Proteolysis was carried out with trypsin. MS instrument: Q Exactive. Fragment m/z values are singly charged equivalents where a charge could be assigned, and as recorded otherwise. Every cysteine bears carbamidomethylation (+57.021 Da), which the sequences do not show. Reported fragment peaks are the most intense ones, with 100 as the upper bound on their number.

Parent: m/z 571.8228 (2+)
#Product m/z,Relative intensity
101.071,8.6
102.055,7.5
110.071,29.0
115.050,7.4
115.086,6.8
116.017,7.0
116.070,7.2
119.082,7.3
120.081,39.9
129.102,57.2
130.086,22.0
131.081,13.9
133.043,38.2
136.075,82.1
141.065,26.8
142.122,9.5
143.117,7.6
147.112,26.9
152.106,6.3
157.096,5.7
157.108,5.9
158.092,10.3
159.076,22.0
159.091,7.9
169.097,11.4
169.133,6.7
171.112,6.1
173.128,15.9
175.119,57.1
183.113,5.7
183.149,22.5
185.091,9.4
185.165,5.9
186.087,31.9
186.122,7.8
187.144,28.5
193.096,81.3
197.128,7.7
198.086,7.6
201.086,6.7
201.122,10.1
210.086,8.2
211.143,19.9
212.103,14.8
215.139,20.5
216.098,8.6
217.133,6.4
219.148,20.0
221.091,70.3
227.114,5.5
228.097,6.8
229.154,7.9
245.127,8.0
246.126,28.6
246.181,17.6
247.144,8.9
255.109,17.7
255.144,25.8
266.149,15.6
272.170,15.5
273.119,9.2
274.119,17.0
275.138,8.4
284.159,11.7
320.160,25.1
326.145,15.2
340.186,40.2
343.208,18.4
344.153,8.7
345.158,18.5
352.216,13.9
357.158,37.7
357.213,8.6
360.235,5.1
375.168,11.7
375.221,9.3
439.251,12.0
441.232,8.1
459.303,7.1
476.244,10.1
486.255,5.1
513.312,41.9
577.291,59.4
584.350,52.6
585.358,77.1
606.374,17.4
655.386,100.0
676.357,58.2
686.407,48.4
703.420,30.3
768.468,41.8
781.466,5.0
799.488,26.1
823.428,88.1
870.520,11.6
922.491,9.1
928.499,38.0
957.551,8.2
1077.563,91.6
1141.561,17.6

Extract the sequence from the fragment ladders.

A precursor at m/z 571.8228 with charge 2+ means a neutral mass of 1141.631 Da.

y series, reading in from the C-terminus, initial value water plus a proton (19.018):
y1 147.112: +128.094 = K
y2 246.181: +99.069 = V
y3 375.221: +129.040 = E
y5 585.358: +210.137 = perhaps L/I + P (order unknown)
y6 686.407: +101.049 = T
y7 799.488: +113.081 = L/I
y8 870.520: +71.032 = A
y9 957.551: +87.031 = S
MH+ exceeds the last y ion by 185.09, corresponding to perhaps A + N, or G + Q (order unknown)

For the b series, read from the N-terminus and start from a proton (1.007):
b(n) 115.050: +114.043 = perhaps N, or G + G
b(n) 186.087: +71.037 = A
b(n) 273.119: +87.032 = S
b(n) 344.153: +71.034 = A

Sequence with mass gaps: (114.043 Da)ASALT(210.137 Da)EVK. Any L could be I.

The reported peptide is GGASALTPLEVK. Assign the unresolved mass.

114.043 Da is GG, whose residues add up to 114.043.
210.137 Da is PL, whose residues add up to 210.137.
Total: 1141.634 Da calculated, 1141.631 Da from the precursor.

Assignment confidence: confident
Peaks accounted for: 102.055 is imm(E), 115.050 is b2, 129.102 is y1-18, 130.086 is y1-17, 147.112 is y1, 158.092 is a3, 186.087 is b3, 229.154 is y2-17, 246.181 is y2, 255.109 is b4-18, 273.119 is b4, 326.145 is b5-18, 344.153 is b5, 357.213 is y3-18, 375.221 is y3, 585.358 is y5, 686.407 is y6, 799.488 is y7, 870.520 is y8, 957.551 is y9